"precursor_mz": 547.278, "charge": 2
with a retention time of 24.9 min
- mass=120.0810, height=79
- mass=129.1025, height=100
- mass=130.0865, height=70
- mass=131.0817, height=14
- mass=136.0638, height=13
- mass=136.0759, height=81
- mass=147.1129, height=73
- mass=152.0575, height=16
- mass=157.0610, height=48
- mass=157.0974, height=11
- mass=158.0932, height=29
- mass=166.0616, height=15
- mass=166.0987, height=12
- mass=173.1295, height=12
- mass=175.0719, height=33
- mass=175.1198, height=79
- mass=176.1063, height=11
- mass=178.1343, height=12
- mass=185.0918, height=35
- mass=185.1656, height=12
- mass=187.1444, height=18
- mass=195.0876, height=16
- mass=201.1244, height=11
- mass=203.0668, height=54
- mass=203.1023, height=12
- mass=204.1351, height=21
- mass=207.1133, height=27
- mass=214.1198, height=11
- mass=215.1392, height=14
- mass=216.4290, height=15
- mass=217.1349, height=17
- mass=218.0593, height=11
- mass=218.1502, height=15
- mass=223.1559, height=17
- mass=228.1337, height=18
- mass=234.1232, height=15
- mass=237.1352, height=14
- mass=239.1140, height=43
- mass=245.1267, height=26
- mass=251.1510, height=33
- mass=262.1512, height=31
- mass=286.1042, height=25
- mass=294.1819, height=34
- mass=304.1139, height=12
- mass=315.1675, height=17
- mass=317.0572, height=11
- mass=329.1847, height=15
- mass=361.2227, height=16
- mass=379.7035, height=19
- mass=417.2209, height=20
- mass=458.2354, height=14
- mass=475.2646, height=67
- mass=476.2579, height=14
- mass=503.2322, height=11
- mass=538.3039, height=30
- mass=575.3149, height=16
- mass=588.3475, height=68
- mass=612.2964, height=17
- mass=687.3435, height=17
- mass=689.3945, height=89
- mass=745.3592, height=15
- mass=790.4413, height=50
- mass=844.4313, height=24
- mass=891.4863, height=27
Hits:
1. SDTTTLNVSR, 99%
Mods: none | Explained intensity: 35% | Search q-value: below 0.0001
Peak identities: 175.1198 y1, 262.1512 y2, 361.2227 y3, 475.2646 y4, 588.3475 y5, 689.3945 y6, 790.4413 y7, 891.4863 y8, 203.0668 b2, 304.1139 b3, 158.0932 y1-NH3, 245.1267 y2-NH3, 458.2354 y4-NH3, 286.1042 b3-H2O, 175.0719 a2, 329.1847 internal TLN

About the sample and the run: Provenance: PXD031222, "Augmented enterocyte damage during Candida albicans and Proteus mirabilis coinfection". The study's record names Candida albicans and Proteus mirabilis HI4320. Recorded for this sample: strain: HI4320; medium: KBM cell culture medium; treatment: none (unconditioned medium); time: 5 h. enzyme=trypsin. The spectra were recorded on Q Exactive HF.